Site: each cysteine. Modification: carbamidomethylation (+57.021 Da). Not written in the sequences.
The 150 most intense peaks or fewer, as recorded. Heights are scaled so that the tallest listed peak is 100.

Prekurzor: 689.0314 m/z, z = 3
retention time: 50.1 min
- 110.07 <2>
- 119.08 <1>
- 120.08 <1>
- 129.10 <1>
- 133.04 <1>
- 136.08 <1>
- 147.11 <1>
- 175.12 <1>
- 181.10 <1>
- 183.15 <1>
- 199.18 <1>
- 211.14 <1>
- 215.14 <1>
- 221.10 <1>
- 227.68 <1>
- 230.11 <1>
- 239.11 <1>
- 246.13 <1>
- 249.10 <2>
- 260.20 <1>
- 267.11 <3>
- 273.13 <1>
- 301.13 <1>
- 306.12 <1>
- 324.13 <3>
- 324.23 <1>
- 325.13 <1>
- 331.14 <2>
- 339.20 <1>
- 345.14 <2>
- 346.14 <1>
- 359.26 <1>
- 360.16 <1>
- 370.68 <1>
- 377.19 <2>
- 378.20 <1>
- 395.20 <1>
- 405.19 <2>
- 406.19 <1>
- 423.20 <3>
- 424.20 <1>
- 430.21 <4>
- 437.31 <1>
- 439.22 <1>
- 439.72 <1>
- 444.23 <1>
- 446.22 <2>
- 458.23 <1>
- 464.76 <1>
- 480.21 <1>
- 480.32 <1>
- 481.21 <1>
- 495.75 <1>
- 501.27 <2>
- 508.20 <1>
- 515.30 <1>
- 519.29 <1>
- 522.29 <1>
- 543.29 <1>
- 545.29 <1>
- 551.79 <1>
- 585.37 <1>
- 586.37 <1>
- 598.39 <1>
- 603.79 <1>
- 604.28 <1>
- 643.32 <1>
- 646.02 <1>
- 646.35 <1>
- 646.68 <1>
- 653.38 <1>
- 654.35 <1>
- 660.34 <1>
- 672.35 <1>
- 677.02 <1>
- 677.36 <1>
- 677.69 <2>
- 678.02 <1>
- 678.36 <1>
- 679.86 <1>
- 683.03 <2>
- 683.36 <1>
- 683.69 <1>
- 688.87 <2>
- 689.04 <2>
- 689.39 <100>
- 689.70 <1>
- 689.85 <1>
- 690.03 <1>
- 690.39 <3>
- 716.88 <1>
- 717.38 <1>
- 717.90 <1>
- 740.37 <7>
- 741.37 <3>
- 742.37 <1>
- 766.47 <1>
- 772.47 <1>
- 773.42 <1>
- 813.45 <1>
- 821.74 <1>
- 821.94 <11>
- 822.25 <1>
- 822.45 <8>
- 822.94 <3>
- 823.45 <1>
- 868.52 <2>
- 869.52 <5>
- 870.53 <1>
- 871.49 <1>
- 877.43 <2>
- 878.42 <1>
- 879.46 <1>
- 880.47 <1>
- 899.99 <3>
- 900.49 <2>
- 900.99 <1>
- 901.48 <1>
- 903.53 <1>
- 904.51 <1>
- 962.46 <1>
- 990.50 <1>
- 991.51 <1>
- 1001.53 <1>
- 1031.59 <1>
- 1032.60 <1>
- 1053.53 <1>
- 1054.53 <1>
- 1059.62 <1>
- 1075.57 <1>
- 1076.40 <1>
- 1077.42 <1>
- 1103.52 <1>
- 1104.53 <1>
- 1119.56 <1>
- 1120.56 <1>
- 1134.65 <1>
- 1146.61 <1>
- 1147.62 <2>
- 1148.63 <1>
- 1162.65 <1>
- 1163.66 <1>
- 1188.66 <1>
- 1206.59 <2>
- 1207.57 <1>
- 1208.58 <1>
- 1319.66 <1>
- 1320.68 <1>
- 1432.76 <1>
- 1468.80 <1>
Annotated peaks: 175.12 [y1+ +R] | 181.10 [y3++ +AD] | 458.23 [y4+ +P] | 643.32 [y6+ +GQ] | 740.37 [y7+ +P] | 370.68 [y7++] | 877.43 [y8+ +H] | 439.22 [y8++] | 990.50 [y9+ +I] | 495.75 [y9++] | 1119.56 [y10+ +E] | 1206.59 [y11+ +S] | 603.79 [y11++] | 1319.66 [y12+ +I] | 660.34 [y12++] | 1432.76 [y13+ +L] | 716.88 [y13++] | 773.42 [y14++ +I] | 821.94 [y15++ +P] | 871.49 [y16++ +V] | 899.99 [y17++ +G] | 646.02 [y18+++ +H] | 267.11 [b2+ +EH] | 324.13 [b3+ +G] | 423.20 [b4+ +V] | 1075.57 [b10+] | 1188.66 [b11+ +I] | 430.21 [y8-H2O++] | 813.45 [y15-NH3++] | 249.10 [b2-H2O+] | 306.12 [b3-H2O+] | 405.19 [b4-H2O+] | 464.76 [b9-H2O++] | 654.35 [b12-H2O++] | 879.46 [b17-H2O++] | 239.11 [a2+] | 395.20 [a4+] | 683.03 [p-H2O+++] | 183.15 [internal PI-CO] | 211.14 [internal PI] | 324.23 [internal PIL] | 437.31 [internal PILI] | 653.38 [internal PILISE] | 110.07 [immonium H] | 325.13 [b3+ iso1] | 406.19 [b4-H2O+ iso1] | 424.20 [b4+ iso1] | 439.72 [y8++ iso1] | 646.35 [y18+++ iso1] | 646.68 [y18+++ iso2] | 683.36 [p-H2O+++ iso1] | 683.69 [p-H2O+++ iso2] | 717.38 [y13++ iso1] | 741.37 [y7+ iso1] | 742.37 [y7+ iso2] | 822.45 [y15++ iso1] | 822.94 [y15++ iso2] | 823.45 [y15++ iso3] | 878.42 [y8+ iso1] | 900.49 [y17++ iso1] | 900.99 [y17++ iso2] | 901.48 [y17++ iso3] | 1120.56 [y10+ iso1]
Best match: EHGVPILISEIHPGQPADR (confidence 0.99)
Modified residues: none
Chemical formula: C91H145N27O28
Precursor mass error: -1.4 ppm
Cleavages seen: 16 of 18
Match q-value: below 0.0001
Protein's organism: Homo sapiens
Order taken from the database: G14-Q15, A17-D18
Probably co-isolated: TQDYPSVPTLVR, charge 2, m/z 688.36; its peaks: 230.11 [b2+] | 345.14 [b3+] | 508.20 [b4+] | 585.37 [y5+] | 868.52 [y8+] | 1031.59 [y9+] | 1146.61 [y10+]

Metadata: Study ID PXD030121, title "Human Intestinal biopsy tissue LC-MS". The sample was taken from Homo sapiens. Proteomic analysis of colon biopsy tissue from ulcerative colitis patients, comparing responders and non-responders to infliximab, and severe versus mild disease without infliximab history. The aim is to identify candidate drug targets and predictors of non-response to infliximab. The sample: material: colon biopsy tissue; clinical group: severe ulcerative colitis; treatment: none (no infliximab history). The protease used was trypsin. Precursors were fragmented using HCD; instrument: Orbitrap Exploris 480.